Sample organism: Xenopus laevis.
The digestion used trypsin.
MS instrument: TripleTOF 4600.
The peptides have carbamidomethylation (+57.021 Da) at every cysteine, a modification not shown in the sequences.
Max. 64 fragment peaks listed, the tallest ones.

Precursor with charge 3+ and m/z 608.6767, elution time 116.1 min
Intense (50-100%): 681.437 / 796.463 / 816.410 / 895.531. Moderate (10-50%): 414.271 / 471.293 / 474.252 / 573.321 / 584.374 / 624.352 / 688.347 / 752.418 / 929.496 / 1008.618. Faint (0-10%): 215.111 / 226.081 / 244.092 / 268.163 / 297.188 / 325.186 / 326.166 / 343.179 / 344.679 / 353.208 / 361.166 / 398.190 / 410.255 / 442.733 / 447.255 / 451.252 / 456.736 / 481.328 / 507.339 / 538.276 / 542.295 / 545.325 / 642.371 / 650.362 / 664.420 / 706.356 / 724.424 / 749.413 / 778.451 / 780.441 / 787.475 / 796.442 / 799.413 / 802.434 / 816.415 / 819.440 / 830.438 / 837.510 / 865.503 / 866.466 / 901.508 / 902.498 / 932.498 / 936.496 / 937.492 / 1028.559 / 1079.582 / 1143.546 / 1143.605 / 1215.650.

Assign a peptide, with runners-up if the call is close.
RM(+15.99)GLVDQLVDPLGPGLK
How sure: near certain

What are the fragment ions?
ion	m/z
internal DQ	244.092
b6^2+	344.679
b3	361.166
b4-CH4SO	410.255
y4	414.271
b8-NH3^2+	456.736
y5	471.293
b4	474.252
a5	545.325
b5	573.321
y6	584.374
b6-CH4SO	624.352
y7-NH3	664.420
y7	681.437
b6	688.347
y15-NH3^2+	752.418
y8-H2O	778.451
y8	796.463
b7	816.410
b16-H2O^2+	830.438
y9	895.531
b8	929.496
y10	1008.618
b9	1028.559
b10	1143.605